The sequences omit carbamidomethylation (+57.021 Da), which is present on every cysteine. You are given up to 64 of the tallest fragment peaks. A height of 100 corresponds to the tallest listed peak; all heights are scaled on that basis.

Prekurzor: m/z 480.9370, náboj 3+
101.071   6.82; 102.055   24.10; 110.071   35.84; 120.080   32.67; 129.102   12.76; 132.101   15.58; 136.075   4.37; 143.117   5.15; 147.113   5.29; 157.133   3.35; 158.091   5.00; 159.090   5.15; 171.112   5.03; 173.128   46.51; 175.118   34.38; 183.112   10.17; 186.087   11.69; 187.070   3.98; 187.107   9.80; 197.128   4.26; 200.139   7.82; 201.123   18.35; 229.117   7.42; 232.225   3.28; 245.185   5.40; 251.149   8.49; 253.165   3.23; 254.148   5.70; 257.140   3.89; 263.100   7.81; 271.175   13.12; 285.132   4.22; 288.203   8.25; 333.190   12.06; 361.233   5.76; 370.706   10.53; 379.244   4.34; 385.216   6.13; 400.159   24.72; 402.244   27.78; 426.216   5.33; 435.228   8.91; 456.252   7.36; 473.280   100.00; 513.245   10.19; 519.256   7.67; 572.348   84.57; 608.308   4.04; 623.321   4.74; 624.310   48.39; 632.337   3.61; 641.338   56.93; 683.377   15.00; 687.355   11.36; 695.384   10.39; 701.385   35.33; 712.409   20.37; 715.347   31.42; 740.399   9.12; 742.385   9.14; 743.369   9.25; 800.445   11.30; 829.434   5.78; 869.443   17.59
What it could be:
1. KLHFDVEVANIR (high, 99%)
Mods: none | Molecular formula: C65H105N19O18 | Theoretical neutral mass: 1439.7885 Da | Precursor error: +0.5 ppm | Explained intensity: 72% | Measured neutral mass: 1439.789 Da
Peak labels: imm E = 102.055, imm H = 110.071, imm F = 120.080, internal VA-CO = 143.117, y1-NH3 = 158.091, internal VA = 171.112, y1 = 175.118, internal AN = 186.087, internal VE-CO = 201.123, internal VE = 229.117, internal LH = 251.149, internal HF-CO = 257.140, internal FD = 263.100, y2-NH3 = 271.175, internal HF = 285.132, y2 = 288.203, b3-H2O = 361.233, b6²⁺ = 370.706, b3 = 379.244, y3-NH3 = 385.216, internal HFD = 400.159, y3 = 402.244, b7²⁺ = 435.228, y4-NH3 = 456.252, y4 = 473.280, internal LHFD = 513.245, y5 = 572.348, b5-H2O = 623.321, b5-NH3 = 624.310, b5 = 641.338, y6-H2O = 683.377, y6 = 701.385, a6 = 712.409, b6 = 740.399, b7 = 869.443

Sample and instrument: The proteins had been digested by trypsin. Spectra from Q Exactive. Fragment m/z values are singly charged equivalents where a charge could be assigned, and as recorded otherwise.